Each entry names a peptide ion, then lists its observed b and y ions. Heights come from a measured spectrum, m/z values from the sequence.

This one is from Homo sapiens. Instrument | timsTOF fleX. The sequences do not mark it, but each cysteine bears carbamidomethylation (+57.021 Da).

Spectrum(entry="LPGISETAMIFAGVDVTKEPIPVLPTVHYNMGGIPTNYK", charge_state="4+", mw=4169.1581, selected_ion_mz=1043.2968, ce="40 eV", peakList=[
    (900.450,636,"b9"),
    (980.508,651,"b19++"),
    (1001.017,696,"y18++"),
    (1013.534,379,"b10"),
    (1029.035,999,"b20++"),
    (1085.577,757,"b21++"),
    (1094.530,848,"y10"),
    (1106.085,741,"y20++"),
    (1502.756,151,"b15")
])

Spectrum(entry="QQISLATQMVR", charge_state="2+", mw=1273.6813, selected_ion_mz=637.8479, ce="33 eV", peakList=[
    (705.371,78,"y6"),
    (742.409,796,"b7"),
    (818.455,211,"y7"),
    (870.468,94,"b8"),
    (905.487,617,"y8"),
    (1018.571,999,"y9"),
    (1146.630,265,"y10")
])

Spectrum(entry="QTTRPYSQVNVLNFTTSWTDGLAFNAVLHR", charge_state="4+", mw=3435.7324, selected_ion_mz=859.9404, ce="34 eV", peakList=[
    (588.294,87,"b10++"),
    (844.431,195,"y15++"),
    (894.955,340,"y16++"),
    (927.516,80,"y8"),
    (962.469,456,"b8"),
    (968.489,319,"y17++"),
    (969.489,500,"b17++"),
    (1025.511,355,"y18++"),
    (1061.537,348,"b9"),
    (1062.529,376,"b18++"),
    (1082.053,999,"y19++")
])

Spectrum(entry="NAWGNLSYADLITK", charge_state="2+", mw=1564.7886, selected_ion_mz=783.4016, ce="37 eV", peakList=[
    (743.347,430,"b7"),
    (910.488,395,"y8"),
    (977.448,232,"b9"),
    (1023.572,999,"y9"),
    (1194.636,314,"y11"),
    (1205.559,128,"b11")
])

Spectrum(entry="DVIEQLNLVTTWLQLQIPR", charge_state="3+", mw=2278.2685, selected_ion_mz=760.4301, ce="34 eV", peakList=[
    (812.415,456,"b7"),
    (867.541,565,"y7"),
    (912.031,999,"y15++"),
    (925.499,847,"b8"),
    (976.552,413,"y16++"),
    (1024.567,250,"b9"),
    (1033.094,803,"y17++"),
    (1053.620,489,"y8"),
    (1125.615,271,"b10"),
    (1154.668,109,"y9")
])

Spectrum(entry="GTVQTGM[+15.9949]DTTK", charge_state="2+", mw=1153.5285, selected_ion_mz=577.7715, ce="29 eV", peakList=[
    (769.340,164,"y7"),
    (806.335,607,"b8"),
    (897.398,999,"y8"),
    (907.383,126,"b9"),
    (996.467,784,"y9"),
    (1008.430,278,"b10")
])

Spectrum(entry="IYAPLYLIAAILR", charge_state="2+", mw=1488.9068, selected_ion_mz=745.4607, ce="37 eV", peakList=[
    (348.192,533,"b3"),
    (769.529,160,"y7"),
    (932.593,639,"y8"),
    (947.560,533,"b8"),
    (1018.597,426,"b9"),
    (1045.677,746,"y9"),
    (1142.730,400,"y10"),
    (1213.767,999,"y11")
])

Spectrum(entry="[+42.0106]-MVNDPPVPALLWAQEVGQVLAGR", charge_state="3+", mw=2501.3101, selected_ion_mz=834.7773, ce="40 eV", peakList=[
    (854.481,166,"y16++"),
    (928.521,278,"y9"),
    (952.541,370,"y18++"),
    (963.460,117,"b9"),
    (1001.068,999,"y19++"),
    (1056.580,234,"y10"),
    (1058.581,146,"y20++"),
    (1076.544,54,"b10"),
    (1127.617,258,"y11")
])

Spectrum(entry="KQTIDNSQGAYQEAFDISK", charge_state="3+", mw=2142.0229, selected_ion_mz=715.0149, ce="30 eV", peakList=[
    (809.404,102,"y7"),
    (898.908,592,"b16++"),
    (915.453,601,"b8"),
    (937.463,999,"y8"),
    (943.942,537,"y17++"),
    (955.450,324,"b17++"),
    (972.474,379,"b9"),
    (1043.512,647,"b10"),
    (1100.526,287,"y9"),
    (1206.575,370,"b11"),
    (1228.584,453,"y11"),
    (1334.634,453,"b12")
])

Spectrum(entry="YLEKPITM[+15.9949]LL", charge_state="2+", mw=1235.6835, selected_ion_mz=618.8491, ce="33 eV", peakList=[
    (831.501,249,"y7"),
    (845.477,254,"b7"),
    (960.543,999,"y8"),
    (992.512,786,"b8"),
    (1073.627,51,"y9"),
    (1105.596,238,"b9")
])